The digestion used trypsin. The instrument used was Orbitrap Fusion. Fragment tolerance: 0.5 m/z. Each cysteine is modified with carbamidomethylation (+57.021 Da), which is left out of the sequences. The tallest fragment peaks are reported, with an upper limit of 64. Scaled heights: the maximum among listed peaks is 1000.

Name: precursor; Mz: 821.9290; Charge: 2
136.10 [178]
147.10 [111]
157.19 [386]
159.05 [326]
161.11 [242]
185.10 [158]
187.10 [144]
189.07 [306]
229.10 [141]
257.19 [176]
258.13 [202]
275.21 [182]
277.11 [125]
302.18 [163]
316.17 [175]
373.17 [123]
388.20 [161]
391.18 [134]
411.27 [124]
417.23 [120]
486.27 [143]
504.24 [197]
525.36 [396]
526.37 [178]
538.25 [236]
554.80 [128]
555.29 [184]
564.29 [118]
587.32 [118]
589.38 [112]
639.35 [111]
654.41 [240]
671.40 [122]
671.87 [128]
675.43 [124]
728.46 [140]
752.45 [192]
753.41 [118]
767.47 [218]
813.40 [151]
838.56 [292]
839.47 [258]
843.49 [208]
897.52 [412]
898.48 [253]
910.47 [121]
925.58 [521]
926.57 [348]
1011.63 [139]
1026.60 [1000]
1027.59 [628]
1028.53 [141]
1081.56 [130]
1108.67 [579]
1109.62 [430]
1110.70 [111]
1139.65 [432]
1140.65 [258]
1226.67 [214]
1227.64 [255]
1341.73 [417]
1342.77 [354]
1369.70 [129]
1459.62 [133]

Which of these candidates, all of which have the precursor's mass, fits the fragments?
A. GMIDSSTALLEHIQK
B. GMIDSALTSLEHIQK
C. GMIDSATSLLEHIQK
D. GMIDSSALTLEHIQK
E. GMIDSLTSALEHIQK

Option: E; peptide: GMIDSLTSALEHIQK.

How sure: 99%
What each peak is: 147.10 = y1+ | 275.21 = y2+ | 388.20 = y3+ | 525.36 = y4+ | 654.41 = y5+ | 767.47 = y6+ | 838.56 = y7+ | 925.58 = y8+ | 1026.60 = y9+ | 1139.65 = y10+ | 1226.67 = y11+ | 1341.73 = y12+ | 671.40 = y12++ | 189.07 = b2+ | 302.18 = b3+ | 417.23 = b4+ | 504.24 = b5+ | 257.19 = y2-H2O+ | 258.13 = y2-NH3+ | 486.27 = b5-H2O+ | 161.11 = a2+ | 589.38 = a6+ | 1227.64 = a12+ | 526.37 = y4+ isotope | 926.57 = y8+ isotope | 1027.59 = y9+ isotope | 1140.65 = y10+ isotope | 1342.77 = y12+ isotope